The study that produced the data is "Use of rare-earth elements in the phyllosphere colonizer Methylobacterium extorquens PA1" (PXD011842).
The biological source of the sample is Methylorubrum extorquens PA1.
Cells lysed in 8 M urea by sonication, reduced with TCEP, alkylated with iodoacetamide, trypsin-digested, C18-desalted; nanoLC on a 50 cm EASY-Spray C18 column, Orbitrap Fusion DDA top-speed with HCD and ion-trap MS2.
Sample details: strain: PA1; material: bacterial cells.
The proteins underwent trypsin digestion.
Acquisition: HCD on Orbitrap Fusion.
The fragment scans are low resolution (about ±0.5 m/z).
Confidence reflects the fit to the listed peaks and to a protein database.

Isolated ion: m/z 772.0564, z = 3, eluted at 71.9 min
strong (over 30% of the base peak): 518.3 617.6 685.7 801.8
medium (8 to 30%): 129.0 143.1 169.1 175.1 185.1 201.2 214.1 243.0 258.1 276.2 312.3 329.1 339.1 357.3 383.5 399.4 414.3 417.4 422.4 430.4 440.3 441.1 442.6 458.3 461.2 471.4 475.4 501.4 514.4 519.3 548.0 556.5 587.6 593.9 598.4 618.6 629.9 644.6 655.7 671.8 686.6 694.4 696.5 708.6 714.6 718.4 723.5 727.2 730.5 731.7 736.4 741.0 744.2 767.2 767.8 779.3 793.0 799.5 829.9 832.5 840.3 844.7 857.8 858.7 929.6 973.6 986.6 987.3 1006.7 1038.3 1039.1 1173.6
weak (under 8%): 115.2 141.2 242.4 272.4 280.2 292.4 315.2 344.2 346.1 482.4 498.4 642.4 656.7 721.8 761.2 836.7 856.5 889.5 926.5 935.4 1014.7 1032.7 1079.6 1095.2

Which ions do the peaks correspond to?
115.2,a(2)
143.1,b(2)
175.1,y(1)
214.1,b(3)
315.2,a(4)
458.3,b(5) or y(3)-NH3
475.4,y(3)
685.7,y(11)++
801.8,y(13)++
856.5,b(17)++
973.6,y(7)
986.6,y(17)++
1173.6,y(9)

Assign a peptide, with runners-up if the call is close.
AAAEDAALMTPVTVELQQHYR
Confidence: 99%